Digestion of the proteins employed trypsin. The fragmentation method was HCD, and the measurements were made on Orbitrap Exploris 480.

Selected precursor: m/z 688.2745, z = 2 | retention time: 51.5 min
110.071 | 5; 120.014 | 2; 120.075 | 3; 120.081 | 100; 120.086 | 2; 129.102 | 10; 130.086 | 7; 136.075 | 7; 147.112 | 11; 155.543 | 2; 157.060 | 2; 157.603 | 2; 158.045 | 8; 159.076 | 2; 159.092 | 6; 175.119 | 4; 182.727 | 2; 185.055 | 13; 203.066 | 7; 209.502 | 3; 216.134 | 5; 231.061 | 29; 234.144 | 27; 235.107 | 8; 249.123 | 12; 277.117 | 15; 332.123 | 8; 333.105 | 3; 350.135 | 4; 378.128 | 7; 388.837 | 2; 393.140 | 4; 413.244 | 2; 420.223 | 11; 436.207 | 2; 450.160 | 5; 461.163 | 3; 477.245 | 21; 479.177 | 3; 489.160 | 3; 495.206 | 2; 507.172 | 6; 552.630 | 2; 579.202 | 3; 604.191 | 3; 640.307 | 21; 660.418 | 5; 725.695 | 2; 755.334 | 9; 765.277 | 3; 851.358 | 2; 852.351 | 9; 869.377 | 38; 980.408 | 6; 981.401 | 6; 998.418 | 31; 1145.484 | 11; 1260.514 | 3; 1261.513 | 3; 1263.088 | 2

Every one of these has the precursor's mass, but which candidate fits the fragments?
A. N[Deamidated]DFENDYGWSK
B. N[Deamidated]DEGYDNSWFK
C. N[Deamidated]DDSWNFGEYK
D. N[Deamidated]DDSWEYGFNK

A - N[Deamidated]DFENDYGWSK.

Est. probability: 99%
Peak labels:
120.081  immonium F
129.102  y1-H2O
130.086  y1-NH3
136.075  immonium Y
147.112  y1
159.092  immonium W
203.066  a2
216.134  y2-H2O
231.061  b2
234.144  y2
249.123  int. FE-CO
277.117  int. FE
350.135  a3
378.128  b3
393.140  int. NDY
420.223  y3
450.160  int. NDYG
477.245  y4
479.177  a4
489.160  b4-H2O
507.172  b4
604.191  b5-NH3
640.307  y5
755.334  y6
852.351  y7-NH3
869.377  y7
980.408  y8-H2O
981.401  y8-NH3
998.418  y8
1145.484  y9
1260.514  y10
1261.513  y10 isotope